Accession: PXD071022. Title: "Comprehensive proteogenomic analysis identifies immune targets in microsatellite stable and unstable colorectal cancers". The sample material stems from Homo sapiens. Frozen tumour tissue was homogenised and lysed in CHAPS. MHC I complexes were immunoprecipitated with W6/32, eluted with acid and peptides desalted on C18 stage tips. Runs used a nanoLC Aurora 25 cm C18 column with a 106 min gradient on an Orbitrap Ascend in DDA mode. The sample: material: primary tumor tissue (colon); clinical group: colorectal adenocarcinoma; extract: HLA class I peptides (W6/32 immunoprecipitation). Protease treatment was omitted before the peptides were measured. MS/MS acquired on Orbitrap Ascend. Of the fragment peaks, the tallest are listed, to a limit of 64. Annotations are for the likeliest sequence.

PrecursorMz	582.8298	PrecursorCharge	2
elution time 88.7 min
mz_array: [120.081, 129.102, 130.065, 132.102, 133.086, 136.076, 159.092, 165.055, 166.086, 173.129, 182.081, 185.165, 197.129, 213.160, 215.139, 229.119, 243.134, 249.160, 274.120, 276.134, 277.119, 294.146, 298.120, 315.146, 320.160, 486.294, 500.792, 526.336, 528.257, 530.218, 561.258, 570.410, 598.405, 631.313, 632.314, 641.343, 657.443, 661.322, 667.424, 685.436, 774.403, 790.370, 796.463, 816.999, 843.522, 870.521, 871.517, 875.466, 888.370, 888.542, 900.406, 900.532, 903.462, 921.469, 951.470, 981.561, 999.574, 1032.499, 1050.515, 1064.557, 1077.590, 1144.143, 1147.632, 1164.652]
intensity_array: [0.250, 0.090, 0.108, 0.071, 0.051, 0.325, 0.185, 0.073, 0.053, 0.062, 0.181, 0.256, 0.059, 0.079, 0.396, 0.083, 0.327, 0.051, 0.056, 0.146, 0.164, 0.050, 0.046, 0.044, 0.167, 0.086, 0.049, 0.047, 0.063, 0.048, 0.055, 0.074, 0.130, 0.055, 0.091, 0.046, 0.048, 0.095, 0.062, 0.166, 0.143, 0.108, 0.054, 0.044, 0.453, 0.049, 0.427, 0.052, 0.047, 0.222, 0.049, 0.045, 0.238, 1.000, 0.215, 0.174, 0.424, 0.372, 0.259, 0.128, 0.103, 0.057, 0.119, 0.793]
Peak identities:
| m/z | ion |
|---|---|
| 1164.65 | parent |
| 843.52 | a7 |
| 871.52 | b7 |
| 999.57 | b8 |
| 120.08 | immonium F |
| 159.09 | immonium W |
| 981.56 | b8-H2O |
| 685.44 | b6 |
| 277.12 | y2-NH3 |
| 276.13 | y2-H2O |
| 598.41 | b5 |
| 570.41 | a5 |
| 667.42 | b6-H2O |
| 166.09 | y1 |
| 294.15 | y2 |
| 657.44 | a6 |
Top hit: RKLSISWQF - 98%
Mods: none
Chemical formula: C55H85N15O13
Calculated monoisotopic mass: 1163.6451 Da
Bond coverage: 4 of 8
From protein: DnaJ homolog subfamily C member 16 (DNAJC16, Q9Y2G8)
Residues: 4-12
Precursor neutral mass: 1163.645 Da
Probable co-eluting peptide: LEFLRDEEL/2 at m/z 582.30, with y1 132.10, b2 243.13, y6 774.40, b7 903.46, y7 921.47, b8 1032.50, y8 1050.52